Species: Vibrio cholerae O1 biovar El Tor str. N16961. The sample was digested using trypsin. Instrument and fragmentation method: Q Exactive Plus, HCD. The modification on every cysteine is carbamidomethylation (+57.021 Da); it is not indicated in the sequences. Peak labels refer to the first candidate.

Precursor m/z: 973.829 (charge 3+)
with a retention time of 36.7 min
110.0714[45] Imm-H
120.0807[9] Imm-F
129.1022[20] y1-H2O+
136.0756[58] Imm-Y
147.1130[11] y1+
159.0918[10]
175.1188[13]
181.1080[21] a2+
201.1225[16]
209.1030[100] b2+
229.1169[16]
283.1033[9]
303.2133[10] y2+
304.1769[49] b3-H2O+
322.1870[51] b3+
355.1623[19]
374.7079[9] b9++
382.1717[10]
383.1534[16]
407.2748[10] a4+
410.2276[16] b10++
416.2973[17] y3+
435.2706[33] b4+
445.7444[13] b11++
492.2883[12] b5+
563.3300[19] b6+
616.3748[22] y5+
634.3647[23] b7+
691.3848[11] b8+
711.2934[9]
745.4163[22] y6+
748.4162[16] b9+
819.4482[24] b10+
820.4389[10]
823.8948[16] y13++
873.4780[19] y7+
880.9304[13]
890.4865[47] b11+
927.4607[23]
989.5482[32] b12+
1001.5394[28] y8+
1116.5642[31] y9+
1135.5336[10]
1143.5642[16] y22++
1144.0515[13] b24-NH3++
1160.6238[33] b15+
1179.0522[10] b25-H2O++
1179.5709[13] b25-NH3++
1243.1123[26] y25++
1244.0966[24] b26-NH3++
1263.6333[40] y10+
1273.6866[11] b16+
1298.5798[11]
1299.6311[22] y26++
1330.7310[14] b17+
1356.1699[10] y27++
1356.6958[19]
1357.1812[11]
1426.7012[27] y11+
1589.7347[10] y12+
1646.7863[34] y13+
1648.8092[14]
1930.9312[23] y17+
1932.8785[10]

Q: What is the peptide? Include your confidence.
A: HALIGAAGGAAVGGGIGYYFDQQEAELRK
Confidence: 99%

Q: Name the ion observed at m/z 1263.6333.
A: The m/z 1263.6333 peak is y10+, meaning the last 10 residues (FDQQEAELRK), charge 1+.